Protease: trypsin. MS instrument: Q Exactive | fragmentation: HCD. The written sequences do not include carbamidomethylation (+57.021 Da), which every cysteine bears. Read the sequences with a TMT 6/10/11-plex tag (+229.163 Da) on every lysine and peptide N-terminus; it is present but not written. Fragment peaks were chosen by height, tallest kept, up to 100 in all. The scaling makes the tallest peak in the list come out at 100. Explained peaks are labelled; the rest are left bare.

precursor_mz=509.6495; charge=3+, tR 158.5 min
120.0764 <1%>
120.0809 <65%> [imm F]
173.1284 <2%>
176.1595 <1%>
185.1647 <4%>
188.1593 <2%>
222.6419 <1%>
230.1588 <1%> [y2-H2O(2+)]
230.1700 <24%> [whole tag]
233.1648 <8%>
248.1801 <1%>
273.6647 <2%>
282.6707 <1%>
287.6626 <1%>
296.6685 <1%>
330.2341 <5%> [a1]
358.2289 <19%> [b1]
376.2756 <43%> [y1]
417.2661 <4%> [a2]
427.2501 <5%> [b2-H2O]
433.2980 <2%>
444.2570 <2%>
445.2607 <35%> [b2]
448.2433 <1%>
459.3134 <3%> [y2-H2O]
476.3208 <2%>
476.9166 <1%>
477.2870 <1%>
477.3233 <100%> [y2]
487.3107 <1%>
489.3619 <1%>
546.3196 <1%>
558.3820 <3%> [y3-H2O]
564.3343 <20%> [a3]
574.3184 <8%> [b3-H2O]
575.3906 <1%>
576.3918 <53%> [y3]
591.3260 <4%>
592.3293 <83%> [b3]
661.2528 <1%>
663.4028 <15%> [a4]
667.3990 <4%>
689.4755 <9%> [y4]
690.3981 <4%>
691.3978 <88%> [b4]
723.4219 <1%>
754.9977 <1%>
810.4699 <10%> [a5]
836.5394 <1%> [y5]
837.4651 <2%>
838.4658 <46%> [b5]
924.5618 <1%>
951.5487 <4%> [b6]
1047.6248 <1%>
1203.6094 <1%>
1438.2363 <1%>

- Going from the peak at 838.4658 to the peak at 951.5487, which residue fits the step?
  Difference 113.0829, in line with leucine or isoleucine (L/I) (residue mass 113.0841).

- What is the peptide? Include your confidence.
  1. QSFVFIVTK (99%)

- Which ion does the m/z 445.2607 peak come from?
  m/z 445.2607 represents b2, namely the first 2 residues (QS), charge 1+.

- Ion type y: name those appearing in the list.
  y1, y2, y3, y4 and y5.

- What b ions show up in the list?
  b1, b2, b3, b4, b5 and b6.